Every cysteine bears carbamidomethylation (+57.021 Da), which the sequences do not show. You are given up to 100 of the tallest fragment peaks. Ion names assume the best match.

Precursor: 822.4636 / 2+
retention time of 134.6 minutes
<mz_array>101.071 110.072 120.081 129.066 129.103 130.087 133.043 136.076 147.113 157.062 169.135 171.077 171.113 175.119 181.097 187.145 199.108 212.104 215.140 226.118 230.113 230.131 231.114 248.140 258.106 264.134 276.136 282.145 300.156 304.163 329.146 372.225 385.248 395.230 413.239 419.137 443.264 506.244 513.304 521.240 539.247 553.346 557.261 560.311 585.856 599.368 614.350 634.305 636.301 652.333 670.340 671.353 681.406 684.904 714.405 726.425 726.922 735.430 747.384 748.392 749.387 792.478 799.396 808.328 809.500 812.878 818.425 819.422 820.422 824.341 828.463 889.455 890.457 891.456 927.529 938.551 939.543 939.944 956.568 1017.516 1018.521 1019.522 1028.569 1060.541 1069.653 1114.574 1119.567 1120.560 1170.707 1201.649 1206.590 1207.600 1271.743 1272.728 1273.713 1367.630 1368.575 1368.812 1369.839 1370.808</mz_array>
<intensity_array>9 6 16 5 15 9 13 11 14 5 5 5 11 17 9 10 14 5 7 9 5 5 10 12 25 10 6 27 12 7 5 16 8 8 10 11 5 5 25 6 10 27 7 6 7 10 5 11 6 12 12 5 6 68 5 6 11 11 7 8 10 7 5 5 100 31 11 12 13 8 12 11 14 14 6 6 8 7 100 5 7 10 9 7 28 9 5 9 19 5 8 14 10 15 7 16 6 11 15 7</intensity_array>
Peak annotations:
809.500: y7
956.568: y8
684.904: y12++
1069.653: y9
282.145: internal-TPT-H2O
258.106: b3-H2O
1170.707: y10
120.081: imm(F)
372.225: y3
129.103: y1-H2O
147.113: y1
199.108: internal-TP
670.340: b7-H2O
300.156: internal-TPT
726.922: y13-NH3++
171.113: internal-TP-CO
735.430: y13++
1368.812: y12
599.368: y5
1271.743: y11
187.145: internal-TI-CO
413.239: internal-PTTI
181.097: internal-TP-H2O
101.071: imm(Q)
226.118: internal-PQ
130.087: y1-NH3
939.543: y8-NH3
792.478: y7-NH3
215.140: internal-TI
585.856: y10++
557.261: b6-H2O
726.425: y13-H2O++
560.311: internal-PTTIF
443.264: y4
1201.649: b11
157.062: b2-H2O
Sequences that fit: {"SSTPTTIFPIRAPQK": 0.99}
Modified residues: none | From protein: THO complex subunit 6 (THOC6, Q86W42) | Taxon: Homo sapiens | Observed mass: 1642.913 Da | Order taken from the database: P9-I10, P13-Q14

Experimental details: The sample originates from Homo sapiens. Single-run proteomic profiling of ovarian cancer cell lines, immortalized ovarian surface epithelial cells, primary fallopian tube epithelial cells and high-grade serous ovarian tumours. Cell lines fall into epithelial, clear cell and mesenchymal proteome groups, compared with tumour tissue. Peptides were generated by digestion with trypsin. MS/MS fragmentation: HCD.